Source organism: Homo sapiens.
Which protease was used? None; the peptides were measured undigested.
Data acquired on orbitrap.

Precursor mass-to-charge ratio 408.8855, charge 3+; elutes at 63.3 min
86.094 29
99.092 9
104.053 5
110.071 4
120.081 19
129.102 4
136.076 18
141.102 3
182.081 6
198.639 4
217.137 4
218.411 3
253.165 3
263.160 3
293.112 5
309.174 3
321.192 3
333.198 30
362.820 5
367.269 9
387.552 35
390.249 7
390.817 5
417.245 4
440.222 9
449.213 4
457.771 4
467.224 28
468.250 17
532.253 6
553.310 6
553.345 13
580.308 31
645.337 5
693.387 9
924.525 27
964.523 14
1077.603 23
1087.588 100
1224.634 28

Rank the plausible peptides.
1) M[Oxidation]LRDIIREY (confidence 99%)

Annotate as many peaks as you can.
86.094 is imm(L/I); 104.053 is imm(M); 136.076 is imm(Y); 182.081 is y1; 293.112 is y2-H2O; 387.552 is p-CH4SO+++; 449.213 is y3-H2O; 467.224 is y3; 532.253 is b4; 580.308 is y4; 645.337 is b5; 693.387 is y5; 964.523 is y7; 1077.603 is y8; 1224.634 is p

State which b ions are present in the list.
b4 and b5.